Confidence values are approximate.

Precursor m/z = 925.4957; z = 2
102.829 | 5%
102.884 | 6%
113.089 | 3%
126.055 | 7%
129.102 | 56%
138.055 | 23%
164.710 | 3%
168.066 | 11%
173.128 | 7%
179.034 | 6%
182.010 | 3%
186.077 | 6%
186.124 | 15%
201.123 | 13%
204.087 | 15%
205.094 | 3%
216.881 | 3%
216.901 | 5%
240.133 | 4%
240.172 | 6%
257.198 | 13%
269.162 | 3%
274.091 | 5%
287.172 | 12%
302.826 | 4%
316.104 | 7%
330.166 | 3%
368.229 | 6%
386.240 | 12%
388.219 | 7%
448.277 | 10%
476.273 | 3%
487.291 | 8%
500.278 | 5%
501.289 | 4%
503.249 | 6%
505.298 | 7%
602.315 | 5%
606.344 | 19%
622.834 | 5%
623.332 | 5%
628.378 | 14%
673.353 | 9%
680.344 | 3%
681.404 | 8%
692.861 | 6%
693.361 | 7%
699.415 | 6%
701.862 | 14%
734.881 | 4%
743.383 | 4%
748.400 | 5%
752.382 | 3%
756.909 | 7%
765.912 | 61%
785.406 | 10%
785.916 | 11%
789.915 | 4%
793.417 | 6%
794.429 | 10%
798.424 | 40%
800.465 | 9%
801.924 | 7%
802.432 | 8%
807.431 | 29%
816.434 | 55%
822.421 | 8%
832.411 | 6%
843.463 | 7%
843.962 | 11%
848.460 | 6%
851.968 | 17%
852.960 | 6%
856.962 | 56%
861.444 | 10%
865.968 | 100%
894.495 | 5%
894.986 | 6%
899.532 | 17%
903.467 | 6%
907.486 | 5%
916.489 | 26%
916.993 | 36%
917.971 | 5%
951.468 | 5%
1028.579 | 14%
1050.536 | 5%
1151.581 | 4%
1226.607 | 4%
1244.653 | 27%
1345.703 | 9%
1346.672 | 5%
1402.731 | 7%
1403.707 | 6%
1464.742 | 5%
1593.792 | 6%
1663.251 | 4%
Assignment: KKEGGKATVETDTGKTVT
Assignment confidence: confident
Lower-ranked matches: none
Modifications: none | Mass error: -1.3 ppm | Backbone bonds with an ion: 15 of 17 | Observed mass: 1848.977 Da
Fragment ions: y4 (448.277), y5 (505.298), y6 (606.344), y8 (822.421), y9 (951.468), y10 (1050.536), y11 (1151.581), y15 (1464.742), y16 (1593.792), y17++ (861.444), b2 (257.198), b3 (386.240), b5 (500.278), b6 (628.378), b7 (699.415), b8 (800.465), b9 (899.532), b10 (1028.579), b12 (1244.653), b12++ (622.834), b13 (1345.703), b13++ (673.353), b14 (1402.731), b14++ (701.862), b15++ (765.912), b16++ (816.434), b17++ (865.968), y2-H2O (201.123), y5-H2O (487.291), b2-NH3 (240.172), b3-H2O (368.229), b7-H2O (681.404), b14-H2O++ (692.861), b15-H2O++ (756.909), b16-H2O++ (807.431), b17-H2O++ (856.962), precursor-H2O++ (916.489), precursor-NH3++ (916.993), int. GK (186.124), int. TGK-H2O (269.162), int. TGK (287.172), int. TVE (330.166), int. TGKT (388.219), b12++ 13C (623.332), b14-H2O++ 13C (693.361)

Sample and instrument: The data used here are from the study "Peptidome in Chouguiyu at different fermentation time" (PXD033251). The sample was prepared from Siniperca chuatsi. The study profiles the peptidome of Chouguiyu, a traditional fermented mandarin fish, after 0, 4 and 8 days of fermentation, with three samples per time point. It aims to identify ACE inhibitory peptides, their precursor proteins, and the microbes whose proteases may form them. Experimental condition: material: fermented fish (Chouguiyu); treatment: spontaneous fermentation; time: 8 days fermentation; extract: peptide extract (0.01 M HCl, ethanol deproteinised). Proteolytic digestion was not part of the sample preparation. MS2 spectra: HCD, acquired on Q Exactive HF.